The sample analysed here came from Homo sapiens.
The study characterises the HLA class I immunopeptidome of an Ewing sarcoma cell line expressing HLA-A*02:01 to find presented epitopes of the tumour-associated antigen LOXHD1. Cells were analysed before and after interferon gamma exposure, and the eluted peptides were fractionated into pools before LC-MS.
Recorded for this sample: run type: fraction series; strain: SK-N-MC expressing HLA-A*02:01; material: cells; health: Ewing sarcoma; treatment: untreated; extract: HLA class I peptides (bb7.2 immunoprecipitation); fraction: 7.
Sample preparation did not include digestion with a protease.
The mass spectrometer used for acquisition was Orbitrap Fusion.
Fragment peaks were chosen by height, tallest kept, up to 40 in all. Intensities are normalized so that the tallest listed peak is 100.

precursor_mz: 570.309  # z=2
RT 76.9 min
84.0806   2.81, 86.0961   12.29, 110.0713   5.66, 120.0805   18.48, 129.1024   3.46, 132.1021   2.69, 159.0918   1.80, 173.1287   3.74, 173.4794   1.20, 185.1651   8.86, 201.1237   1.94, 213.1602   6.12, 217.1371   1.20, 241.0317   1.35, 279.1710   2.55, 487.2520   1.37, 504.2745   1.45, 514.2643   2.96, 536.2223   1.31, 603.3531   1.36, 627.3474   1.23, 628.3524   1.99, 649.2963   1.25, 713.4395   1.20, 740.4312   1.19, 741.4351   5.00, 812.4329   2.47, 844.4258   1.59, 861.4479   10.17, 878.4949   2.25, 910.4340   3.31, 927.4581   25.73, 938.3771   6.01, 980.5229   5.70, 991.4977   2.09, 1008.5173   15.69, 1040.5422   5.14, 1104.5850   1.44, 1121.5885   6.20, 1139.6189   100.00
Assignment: VLDKFGSNFL
Match confidence: high
Molecular formula: C54H82N12O15 | Share of listed intensity explained: 80% | Cleavages seen: 6 of 9 | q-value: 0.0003 | Protein match: Arf-GAP with SH3 domain, ANK repeat and PH domain-containing protein 1 (ASAP1, Q9ULH1) | Organism: Homo sapiens | Observed mass: 1138.603 Da | Order not shown by the fragments: K4-F5, G6-N8
Assignments:
84.0806   2.81 "imm K-17", 86.0961   12.29 "imm L/I", 110.0713   5.66 "unknown", 120.0805   18.48 "imm F", 129.1024   3.46 "unknown", 132.1021   2.69 "y_1", 159.0918   1.80 "unknown", 173.1287   3.74 "unknown", 173.4794   1.20 "unknown", 185.1651   8.86 "a_2", 201.1237   1.94 "unknown", 213.1602   6.12 "b_2", 217.1371   1.20 "unknown", 241.0317   1.35 "unknown", 279.1710   2.55 "y_2", 487.2520   1.37 "unknown", 504.2745   1.45 "unknown", 514.2643   2.96 "unknown", 536.2223   1.31 "unknown", 603.3531   1.36 "b_5", 627.3474   1.23 "unknown", 628.3524   1.99 "unknown", 649.2963   1.25 "unknown", 713.4395   1.20 "unknown", 740.4312   1.19 "unknown", 741.4351   5.00 "unknown", 812.4329   2.47 "y_7", 844.4258   1.59 "b_8-17", 861.4479   10.17 "b_8", 878.4949   2.25 "unknown", 910.4340   3.31 "y_8-17", 927.4581   25.73 "y_8", 938.3771   6.01 "unknown", 980.5229   5.70 "a_9", 991.4977   2.09 "b_9-17", 1008.5173   15.69 "b_9", 1040.5422   5.14 "y_9", 1104.5850   1.44 "unknown", 1121.5885   6.20 "unknown", 1139.6189   100.00 "precursor"